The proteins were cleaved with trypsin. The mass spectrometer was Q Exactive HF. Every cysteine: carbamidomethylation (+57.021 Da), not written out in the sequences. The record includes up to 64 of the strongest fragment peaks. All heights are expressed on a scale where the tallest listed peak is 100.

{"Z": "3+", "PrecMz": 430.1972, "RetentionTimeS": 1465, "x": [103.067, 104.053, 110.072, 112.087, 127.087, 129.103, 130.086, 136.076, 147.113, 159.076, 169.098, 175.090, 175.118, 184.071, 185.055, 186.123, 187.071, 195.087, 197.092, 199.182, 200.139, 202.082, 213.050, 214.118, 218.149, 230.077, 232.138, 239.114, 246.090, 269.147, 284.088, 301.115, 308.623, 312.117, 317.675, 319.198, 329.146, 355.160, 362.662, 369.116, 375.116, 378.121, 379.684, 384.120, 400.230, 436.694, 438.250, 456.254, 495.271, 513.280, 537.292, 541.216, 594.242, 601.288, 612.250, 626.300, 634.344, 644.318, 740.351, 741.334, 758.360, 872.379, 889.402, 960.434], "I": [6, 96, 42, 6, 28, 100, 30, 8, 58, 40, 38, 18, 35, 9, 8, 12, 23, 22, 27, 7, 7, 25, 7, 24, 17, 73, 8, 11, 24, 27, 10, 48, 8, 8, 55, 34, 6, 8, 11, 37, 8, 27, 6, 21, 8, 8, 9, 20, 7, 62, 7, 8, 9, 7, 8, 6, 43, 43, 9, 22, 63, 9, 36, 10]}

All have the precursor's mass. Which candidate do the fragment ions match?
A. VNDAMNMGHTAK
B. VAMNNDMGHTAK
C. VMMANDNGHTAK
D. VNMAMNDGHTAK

Pick A, VNDAMNMGHTAK. Per candidate, the matched b and y ions number 12 for A, 6 for B, 5 for C and 6 for D.

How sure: very strong
Interpreted peaks: {"129.10": "y1-H2O", "104.05": "imm(M)", "230.08": "int(ND)", "758.36": "y7", "513.28": "y5", "147.11": "y1", "301.12": "int(NDA)", "644.32": "y6", "110.07": "imm(H)", "159.08": "int(DA-CO)", "889.40": "y8", "319.20": "y3", "130.09": "y1-NH3", "197.09": "b2-NH3", "202.08": "int(ND-CO)", "246.09": "int(MN)", "214.12": "b2", "187.07": "int(DA)", "741.33": "y7-NH3", "195.09": "int(GH)", "456.25": "y4", "218.15": "y2", "186.12": "a2", "239.11": "int(HT)", "960.43": "y9", "872.38": "y8-NH3", "438.25": "y4-H2O", "740.35": "y7-H2O", "436.69": "y8-NH3 2+", "312.12": "b3-NH3", "495.27": "y5-H2O", "200.14": "y2-H2O", "329.15": "b3", "379.68": "y7 2+"}